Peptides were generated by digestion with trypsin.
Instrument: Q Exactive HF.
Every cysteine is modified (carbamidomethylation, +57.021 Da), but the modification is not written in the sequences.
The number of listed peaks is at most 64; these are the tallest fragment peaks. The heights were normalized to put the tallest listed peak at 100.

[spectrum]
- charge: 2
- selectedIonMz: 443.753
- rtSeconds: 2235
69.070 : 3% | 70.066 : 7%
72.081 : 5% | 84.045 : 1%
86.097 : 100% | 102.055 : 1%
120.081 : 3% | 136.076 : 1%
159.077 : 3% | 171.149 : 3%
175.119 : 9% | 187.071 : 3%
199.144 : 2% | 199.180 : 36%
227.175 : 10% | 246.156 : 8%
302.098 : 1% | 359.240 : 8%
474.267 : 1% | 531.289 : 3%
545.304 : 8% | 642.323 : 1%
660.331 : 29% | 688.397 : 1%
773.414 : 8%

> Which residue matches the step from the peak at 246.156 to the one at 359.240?
Peak-to-peak difference 113.084; matches leucine or isoleucine (L/I), residue mass 113.084.

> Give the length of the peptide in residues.
8 amino acid residues.

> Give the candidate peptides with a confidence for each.
ILDADLAR 0.98

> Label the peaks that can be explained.
imm L/I: 86.097
internal DA-28: 159.077
y1: 175.119
internal DA: 187.071
a2: 199.180
b2: 227.175
y2: 246.156
internal DAD: 302.098
y3: 359.240
y4: 474.267
y5: 545.304
y6-18: 642.323
y6: 660.331
y7: 773.414

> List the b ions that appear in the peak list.
b2.